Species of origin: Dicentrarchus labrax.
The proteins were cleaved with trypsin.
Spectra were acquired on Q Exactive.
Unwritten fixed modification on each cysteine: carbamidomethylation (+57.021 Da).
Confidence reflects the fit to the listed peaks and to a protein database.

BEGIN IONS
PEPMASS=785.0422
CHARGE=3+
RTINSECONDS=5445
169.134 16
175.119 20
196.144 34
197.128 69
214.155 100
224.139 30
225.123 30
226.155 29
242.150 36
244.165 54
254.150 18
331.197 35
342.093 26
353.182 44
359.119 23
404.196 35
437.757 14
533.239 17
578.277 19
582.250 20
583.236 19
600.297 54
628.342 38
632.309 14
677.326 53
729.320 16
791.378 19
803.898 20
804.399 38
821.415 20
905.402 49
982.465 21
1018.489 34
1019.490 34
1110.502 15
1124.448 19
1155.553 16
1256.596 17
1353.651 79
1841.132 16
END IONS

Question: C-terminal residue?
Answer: Lysine, K.

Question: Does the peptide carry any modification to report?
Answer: No, none.

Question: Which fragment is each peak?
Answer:
| m/z | ion |
|---|---|
| 244.165 | y2 +PK |
| 404.196 | y3 +C |
| 533.239 | y4 +E |
| 632.309 | y5 +V |
| 905.402 | y8 +DSA |
| 1018.489 | y9 +L |
| 1155.553 | y10 +H |
| 578.277 | y10++ |
| 1256.596 | y11 +T |
| 1353.651 | y12 +P |
| 677.326 | y12++ |
| 803.898 | y15++ +PGV |
| 242.150 | b2 +QI |
| 226.155 | y2-H2O |
| 224.139 | b2-H2O |
| 225.123 | b2-NH3 |
| 353.182 | b3-NH3 |
| 582.250 | b5-H2O |
| 583.236 | b5-NH3 |
| 729.320 | b6-H2O |
| 982.465 | b9-H2O |
| 214.155 | a2 |
| 169.134 | int. VP-CO |
| 197.128 | int. VP |
| 254.150 | int. PGV |
| 359.119 | int. QDD |
| 1019.490 | y9 isotope |

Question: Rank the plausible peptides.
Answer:
1) QIQDDFPGVPTHLDSAVECPK 0.99